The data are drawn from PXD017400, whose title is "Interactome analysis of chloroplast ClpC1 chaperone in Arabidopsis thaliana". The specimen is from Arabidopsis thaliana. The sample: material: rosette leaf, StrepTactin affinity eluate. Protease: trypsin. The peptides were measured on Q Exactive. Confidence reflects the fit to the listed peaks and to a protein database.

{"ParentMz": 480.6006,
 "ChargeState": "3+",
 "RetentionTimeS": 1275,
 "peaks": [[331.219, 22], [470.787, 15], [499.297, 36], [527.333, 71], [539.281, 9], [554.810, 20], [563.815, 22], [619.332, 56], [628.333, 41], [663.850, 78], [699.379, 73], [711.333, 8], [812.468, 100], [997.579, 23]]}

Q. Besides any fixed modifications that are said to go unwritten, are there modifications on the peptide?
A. Yes, the peptide carries carbamidomethylation on D8.

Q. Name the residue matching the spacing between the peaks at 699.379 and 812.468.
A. The match is leucine or isoleucine (L/I): gap 113.089, residue mass 113.084.

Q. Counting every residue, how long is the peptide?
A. 13 residues long.

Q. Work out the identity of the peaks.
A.
  527.333 y5
  699.379 y6 +D[Carbamidomethyl]
  812.468 y7 +L
  470.787 y8++ +K
  997.579 y9 +G
  499.297 y9++
  563.815 y10++ +E
  663.850 y12++ +AE
  628.333 b6
  554.810 y10-H2O++
  619.332 y11-H2O++

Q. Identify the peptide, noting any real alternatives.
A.
- LAEEGKLD[Carbamidomethyl]PVVGR (90%)

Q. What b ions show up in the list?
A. b6.

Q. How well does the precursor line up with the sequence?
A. The error is +1.4 ppm relative to the theoretical m/z of 480.5999.

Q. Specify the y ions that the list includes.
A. y5, y6, y7, y8, y9, y10 and y12.